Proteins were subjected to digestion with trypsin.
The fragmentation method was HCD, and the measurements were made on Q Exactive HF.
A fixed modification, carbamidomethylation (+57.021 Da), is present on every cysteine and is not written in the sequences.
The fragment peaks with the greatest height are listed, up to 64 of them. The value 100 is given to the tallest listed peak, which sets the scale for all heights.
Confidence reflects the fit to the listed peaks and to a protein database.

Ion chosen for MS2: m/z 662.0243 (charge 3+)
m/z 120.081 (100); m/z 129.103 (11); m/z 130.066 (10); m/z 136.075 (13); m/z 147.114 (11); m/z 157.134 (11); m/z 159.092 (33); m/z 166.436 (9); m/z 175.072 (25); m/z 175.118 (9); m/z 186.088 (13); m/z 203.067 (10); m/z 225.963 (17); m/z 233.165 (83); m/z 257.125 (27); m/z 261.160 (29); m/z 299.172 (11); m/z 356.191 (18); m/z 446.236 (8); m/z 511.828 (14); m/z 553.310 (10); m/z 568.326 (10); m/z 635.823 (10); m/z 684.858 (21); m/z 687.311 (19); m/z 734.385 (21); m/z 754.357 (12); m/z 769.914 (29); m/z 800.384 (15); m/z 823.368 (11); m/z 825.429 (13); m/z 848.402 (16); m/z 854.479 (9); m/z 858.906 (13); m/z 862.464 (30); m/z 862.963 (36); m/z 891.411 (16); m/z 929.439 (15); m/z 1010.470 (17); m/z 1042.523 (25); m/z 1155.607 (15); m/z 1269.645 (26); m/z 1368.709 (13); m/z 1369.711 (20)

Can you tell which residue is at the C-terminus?
That is lysine (K).

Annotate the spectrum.
147.114 -> y1 +K; 687.311 -> y7; 800.384 -> y8 +L; 929.439 -> y9 +E; 1042.523 -> y10 +L; 1155.607 -> y11 +L; 1269.645 -> y12 +N; 1368.709 -> y13 +V; 684.858 -> y13++; 734.385 -> y14++ +V; 769.914 -> y15++ +A; 862.464 -> y17++ +GQ; 261.160 -> b2 +FL; 446.236 -> b4 +GQ; 129.103 -> y1-H2O; 825.429 -> y16-NH3++; 233.165 -> a2; 175.072 -> internal DS-CO; 186.088 -> internal GQ; 203.067 -> internal DS; 257.125 -> internal GQA; 299.172 -> internal LGQ; 356.191 -> internal GQAV; 120.081 -> F immonium; 862.963 -> y17++ iso1; 1369.711 -> y13 iso1

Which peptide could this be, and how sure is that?
FLGQAVVNLLELHDSGSGK
Assignment confidence: secure, 99%

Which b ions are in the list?
b2 and b4.

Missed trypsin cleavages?
None.

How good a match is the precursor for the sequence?
Calculated m/z 662.0215 implies an error of +4.3 ppm.

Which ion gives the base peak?
At m/z 120.081: F immonium, corresponding to the immonium ion of phenylalanine.